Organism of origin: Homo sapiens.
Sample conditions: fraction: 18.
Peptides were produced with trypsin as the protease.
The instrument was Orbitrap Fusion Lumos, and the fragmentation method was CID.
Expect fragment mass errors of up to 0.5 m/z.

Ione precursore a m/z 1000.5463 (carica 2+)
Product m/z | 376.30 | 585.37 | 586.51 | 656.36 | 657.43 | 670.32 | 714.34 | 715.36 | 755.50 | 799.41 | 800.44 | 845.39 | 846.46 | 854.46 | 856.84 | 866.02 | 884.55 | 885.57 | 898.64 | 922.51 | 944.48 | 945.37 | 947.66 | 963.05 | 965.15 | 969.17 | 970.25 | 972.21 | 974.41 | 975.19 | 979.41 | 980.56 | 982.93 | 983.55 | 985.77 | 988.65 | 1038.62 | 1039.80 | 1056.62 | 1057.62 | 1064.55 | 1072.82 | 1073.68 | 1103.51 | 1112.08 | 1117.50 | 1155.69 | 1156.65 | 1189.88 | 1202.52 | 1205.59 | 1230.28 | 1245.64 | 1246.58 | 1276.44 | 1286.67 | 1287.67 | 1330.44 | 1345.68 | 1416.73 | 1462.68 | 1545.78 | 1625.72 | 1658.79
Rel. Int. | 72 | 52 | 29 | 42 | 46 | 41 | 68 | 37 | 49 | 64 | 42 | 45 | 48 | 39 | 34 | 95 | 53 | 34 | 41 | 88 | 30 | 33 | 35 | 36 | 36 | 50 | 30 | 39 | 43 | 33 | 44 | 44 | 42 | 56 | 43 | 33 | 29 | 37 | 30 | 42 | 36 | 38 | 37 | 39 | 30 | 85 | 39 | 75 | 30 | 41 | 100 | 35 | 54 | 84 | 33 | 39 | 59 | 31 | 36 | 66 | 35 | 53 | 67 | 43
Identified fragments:
mz,ion
714.34,y5
845.39,y6
944.48,y7
1245.64,y10
585.37,b3
656.36,b4
755.50,b5
884.55,b6
1056.62,b8
1155.69,b9
1286.67,b10
1038.62,b8-H2O
715.36,y5 isotope
885.57,b6 isotope
Proposed sequence: (+229.16)-LIEAVETAVMPQWQR, probability 0.99
Modified residues: a TMT 6/10/11-plex tag on the N-terminus | Elemental formula: C87[13C]4H147N22[15N]O25S | Monoisotopic mass: 1999.0764 Da | Precursor error: +0.8 ppm | Cleavages seen: 7 of 14 | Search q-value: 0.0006 | Source protein: Alanine--tRNA ligase, mitochondrial (AARS2, Q5JTZ9) | Residues whose order the peaks leave open: L1-E3, T7-A8, P11-R15